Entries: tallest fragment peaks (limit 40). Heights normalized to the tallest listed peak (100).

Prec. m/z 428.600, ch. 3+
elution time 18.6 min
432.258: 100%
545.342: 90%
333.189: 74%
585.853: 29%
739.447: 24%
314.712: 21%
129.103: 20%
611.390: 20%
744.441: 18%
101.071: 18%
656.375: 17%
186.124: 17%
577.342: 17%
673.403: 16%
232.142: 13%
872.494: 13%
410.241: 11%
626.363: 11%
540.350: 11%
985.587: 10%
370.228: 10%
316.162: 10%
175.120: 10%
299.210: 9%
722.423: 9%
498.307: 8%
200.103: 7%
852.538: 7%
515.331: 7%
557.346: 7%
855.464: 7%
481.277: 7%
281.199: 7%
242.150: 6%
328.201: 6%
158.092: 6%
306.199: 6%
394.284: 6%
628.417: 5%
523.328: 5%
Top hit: LGKLQAQLVTGR (prob. 99%)
PTMs: none
Calculated mass: 1282.7721 Da
Explained intensity: 87%
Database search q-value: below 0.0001
Observed mass: 1282.778 Da
Ion assignments:
432.258: 100% <y4>
545.342: 90% <y5>
333.189: 74% <y3>
585.853: 29% <y11^2+>
739.447: 24% <b7>
314.712: 21% <?>
129.103: 20% <?>
611.390: 20% <b6>
744.441: 18% <y7>
101.071: 18% <Q immonium>
656.375: 17% <y6-NH3>
186.124: 17% <int(GK)>
577.342: 17% <y11-NH3^2+>
673.403: 16% <y6>
232.142: 13% <y2>
872.494: 13% <y8>
410.241: 11% <?>
626.363: 11% <?>
540.350: 11% <b5>
985.587: 10% <y9>
370.228: 10% <b7^2+>
316.162: 10% <y3-NH3>
175.120: 10% <y1>
299.210: 9% <b3>
722.423: 9% <b7-NH3>
498.307: 8% <?>
200.103: 7% <int(QA)>
852.538: 7% <b8>
515.331: 7% <?>
557.346: 7% <y10^2+>
855.464: 7% <y8-NH3>
481.277: 7% <?>
281.199: 7% <b3-H2O>
242.150: 6% <int(LQ)>
328.201: 6% <y6-H2O^2+>
158.092: 6% <y1-NH3>
306.199: 6% <b6^2+>
394.284: 6% <b4-H2O>
628.417: 5% <?>
523.328: 5% <b5-NH3>

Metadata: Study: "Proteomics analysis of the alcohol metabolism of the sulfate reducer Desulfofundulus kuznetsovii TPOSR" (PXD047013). Sample species: Desulfofundulus sp. TPOSR. Recorded for this sample: strain: TPOSR (DSM 110707); genome: GCF_011393055.1; material: cells; treatment: lactate (20 mM) as electron donor; time: mid-exponential phase. Protease: trypsin. The fragmentation method was HCD, and the measurements were made on Orbitrap Exploris 480.